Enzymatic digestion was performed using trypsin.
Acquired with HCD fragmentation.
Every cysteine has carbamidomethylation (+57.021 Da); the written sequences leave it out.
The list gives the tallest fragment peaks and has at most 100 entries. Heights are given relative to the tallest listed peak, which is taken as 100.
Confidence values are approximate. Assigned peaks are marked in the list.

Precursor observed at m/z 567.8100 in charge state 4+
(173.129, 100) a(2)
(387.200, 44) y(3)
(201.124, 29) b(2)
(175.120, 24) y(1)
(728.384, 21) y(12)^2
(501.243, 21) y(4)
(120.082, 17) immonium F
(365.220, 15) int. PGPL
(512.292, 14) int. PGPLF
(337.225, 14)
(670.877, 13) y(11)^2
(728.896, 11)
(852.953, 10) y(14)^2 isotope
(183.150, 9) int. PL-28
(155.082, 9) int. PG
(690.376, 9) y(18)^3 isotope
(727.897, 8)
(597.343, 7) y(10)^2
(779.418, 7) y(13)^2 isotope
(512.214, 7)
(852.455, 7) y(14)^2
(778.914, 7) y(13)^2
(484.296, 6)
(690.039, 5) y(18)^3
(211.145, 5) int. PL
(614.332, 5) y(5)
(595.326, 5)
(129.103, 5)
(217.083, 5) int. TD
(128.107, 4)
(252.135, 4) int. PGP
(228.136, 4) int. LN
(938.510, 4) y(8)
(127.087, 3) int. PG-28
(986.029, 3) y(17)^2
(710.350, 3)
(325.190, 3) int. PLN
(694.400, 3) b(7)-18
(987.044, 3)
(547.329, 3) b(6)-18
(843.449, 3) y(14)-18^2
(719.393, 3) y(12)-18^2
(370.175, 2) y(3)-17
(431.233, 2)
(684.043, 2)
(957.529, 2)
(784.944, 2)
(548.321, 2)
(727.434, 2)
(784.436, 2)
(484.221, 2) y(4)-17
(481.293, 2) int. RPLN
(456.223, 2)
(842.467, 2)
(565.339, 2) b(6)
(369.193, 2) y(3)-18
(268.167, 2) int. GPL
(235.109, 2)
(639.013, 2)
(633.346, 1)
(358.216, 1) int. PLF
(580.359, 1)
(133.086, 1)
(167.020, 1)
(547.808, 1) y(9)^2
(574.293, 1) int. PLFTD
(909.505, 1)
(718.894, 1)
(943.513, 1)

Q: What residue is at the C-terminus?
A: R = arginine.

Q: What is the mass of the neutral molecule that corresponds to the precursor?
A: Multiplying (m/z − 1.00728) by 4 gives a neutral mass of 2267.211 Da.

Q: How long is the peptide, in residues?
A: Peptide length = 20 residues.

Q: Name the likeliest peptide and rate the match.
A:
1. TVPGPLFTDFVRPLNINPDR - 99%

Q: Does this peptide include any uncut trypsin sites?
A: No.

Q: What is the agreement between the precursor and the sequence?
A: The error is +2.0 ppm, given a calculated m/z of 567.8088.